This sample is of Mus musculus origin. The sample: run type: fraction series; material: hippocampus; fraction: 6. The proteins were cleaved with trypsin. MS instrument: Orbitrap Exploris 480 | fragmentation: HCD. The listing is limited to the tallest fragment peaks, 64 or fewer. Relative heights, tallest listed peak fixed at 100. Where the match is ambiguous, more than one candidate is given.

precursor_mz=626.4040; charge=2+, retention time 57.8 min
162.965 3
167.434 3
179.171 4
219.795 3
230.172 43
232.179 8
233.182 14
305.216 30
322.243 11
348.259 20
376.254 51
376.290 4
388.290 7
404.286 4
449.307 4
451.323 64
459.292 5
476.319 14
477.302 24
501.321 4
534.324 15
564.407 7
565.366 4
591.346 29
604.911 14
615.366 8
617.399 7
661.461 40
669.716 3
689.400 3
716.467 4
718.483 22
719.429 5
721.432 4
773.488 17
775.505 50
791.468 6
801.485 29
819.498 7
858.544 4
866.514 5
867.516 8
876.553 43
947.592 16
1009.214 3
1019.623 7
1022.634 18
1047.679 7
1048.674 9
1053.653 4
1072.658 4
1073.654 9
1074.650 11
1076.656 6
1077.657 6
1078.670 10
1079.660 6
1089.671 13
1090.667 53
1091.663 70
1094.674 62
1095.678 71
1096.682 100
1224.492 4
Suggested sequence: (tmtpro)-ATGGPLK(tmtpro)
Chance of being right: 99%
Also possible: none
Chemical formula: C44[13C]14H100N10[15N]4O15; Calculated mass: 1250.7844 Da; Precursor error: +7.2 ppm; Cleavages seen: 6 of 6; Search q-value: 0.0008; Observed mass: 1250.793 Da
Interpreted peaks:
- y1 +K(tmtpro), 451.323
- y2 +L, 564.407
- y3 +P, 661.461
- y4 +G, 718.483
- y5 +G, 775.505
- y6 +T, 876.553
- b1 +(tmtpro)-A, 376.254
- b2 +T, 477.302
- b3 +G, 534.324
- b4 +G, 591.346
- b6 +PL, 801.485
- y6-H2O, 858.544
- b2-H2O, 459.292
- a1, 348.259
- a2, 449.307
- a6, 773.488
- prec-H2O++, 617.399
- intact tag, 305.216